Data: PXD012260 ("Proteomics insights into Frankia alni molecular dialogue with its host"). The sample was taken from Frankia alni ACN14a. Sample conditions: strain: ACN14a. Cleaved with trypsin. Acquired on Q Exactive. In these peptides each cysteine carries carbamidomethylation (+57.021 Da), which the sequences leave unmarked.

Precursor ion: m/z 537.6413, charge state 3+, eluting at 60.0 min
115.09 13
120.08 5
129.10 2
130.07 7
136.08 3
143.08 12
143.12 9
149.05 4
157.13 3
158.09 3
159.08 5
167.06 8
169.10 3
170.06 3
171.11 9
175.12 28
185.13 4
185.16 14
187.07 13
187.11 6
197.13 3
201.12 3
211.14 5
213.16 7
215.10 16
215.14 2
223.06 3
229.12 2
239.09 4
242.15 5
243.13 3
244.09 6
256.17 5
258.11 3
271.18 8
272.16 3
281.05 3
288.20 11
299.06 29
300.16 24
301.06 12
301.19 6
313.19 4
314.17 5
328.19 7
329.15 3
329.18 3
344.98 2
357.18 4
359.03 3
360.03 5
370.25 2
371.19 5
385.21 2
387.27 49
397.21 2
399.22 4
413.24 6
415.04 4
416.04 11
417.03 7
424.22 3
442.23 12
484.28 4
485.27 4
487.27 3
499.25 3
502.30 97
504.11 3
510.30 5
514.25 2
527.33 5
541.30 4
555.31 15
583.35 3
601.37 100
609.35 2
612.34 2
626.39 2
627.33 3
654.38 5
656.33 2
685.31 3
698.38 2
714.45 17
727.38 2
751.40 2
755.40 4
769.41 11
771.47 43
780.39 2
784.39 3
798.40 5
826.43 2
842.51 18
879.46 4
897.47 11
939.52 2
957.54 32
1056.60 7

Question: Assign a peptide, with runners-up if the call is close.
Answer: AALGELVDAGLVDVLR
Chance of being right: 0.99
Next best: none in contention

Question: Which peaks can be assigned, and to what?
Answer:
* 115.09 = a2
* 143.08 = b2
* 143.12 = int(LG-28)
* 157.13 = int(AL-28)
* 158.09 = y1-17
* 159.08 = int(GE-28)
* 171.11 = int(LG)
* 175.12 = y1
* 185.13 = int(AL)
* 185.16 = int(LV-28)
* 187.07 = int(GE)
* 187.11 = int(VD-28)
* 213.16 = int(LV)
* 215.10 = int(VD)
* 215.14 = int(EL-28)
* 242.15 = int(ALG)
* 243.13 = int(EL)
* 244.09 = int(DAG)
* 256.17 = b3
* 271.18 = y2-17
* 288.20 = y2
* 300.16 = int(LGE)
* 301.19 = y5^2+
* 313.19 = b4
* 314.17 = int(VDV)
* 328.19 = int(LVD)
* 357.18 = int(DAGL)
* 370.25 = y3-17
* 371.19 = int(ALGE)
* 385.21 = int(GLVD)
* 387.27 = y3
* 399.22 = int(GELV)
* 413.24 = int(LGEL)
* 424.22 = b5-18
* 442.23 = b5
* 485.27 = y4-17
* 502.30 = y4
* 555.31 = b6
* 601.37 = y5
* 626.39 = a7
* 654.38 = b7
* 714.45 = y6
* 751.40 = b8-18
* 769.41 = b8
* 771.47 = y7
* 842.51 = y8
* 879.46 = b10-18
* 897.47 = b10
* 939.52 = y9-18
* 957.54 = y9
* 1056.60 = y10

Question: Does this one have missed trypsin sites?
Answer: Missed cleavages: none.

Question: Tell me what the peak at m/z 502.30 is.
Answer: m/z 502.30 = y4; the last 4 residues (DVLR), charge 1+.